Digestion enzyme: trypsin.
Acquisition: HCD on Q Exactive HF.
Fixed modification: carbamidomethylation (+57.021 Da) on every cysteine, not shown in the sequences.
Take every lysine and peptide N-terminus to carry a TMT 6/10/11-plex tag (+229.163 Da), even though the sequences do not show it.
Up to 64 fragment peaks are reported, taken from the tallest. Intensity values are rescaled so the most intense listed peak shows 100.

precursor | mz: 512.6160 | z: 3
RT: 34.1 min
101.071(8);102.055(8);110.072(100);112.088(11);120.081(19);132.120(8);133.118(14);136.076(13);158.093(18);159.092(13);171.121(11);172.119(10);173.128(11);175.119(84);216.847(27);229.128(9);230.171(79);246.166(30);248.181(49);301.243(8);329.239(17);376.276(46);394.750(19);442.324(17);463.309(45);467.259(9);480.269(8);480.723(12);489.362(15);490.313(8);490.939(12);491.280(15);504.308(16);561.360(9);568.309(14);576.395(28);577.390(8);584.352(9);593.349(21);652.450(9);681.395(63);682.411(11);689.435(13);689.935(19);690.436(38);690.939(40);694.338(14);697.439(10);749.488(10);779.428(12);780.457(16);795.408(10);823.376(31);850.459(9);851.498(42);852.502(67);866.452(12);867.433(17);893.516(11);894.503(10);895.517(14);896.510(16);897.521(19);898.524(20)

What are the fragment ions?
- y1, 376.276
- y2, 463.309
- y3, 576.395
- b4, 694.338
- b5, 823.376
- b6 2+, 480.723
- y6-H2O, 895.517
- y6-NH3, 896.510
- imm E, 102.055
- imm H, 110.072
- imm F, 120.081
- cleaved tag, 230.171

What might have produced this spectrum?
DMFAEHLSK (near certain)

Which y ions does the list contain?
y1, y2 and y3.

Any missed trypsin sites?
None were missed.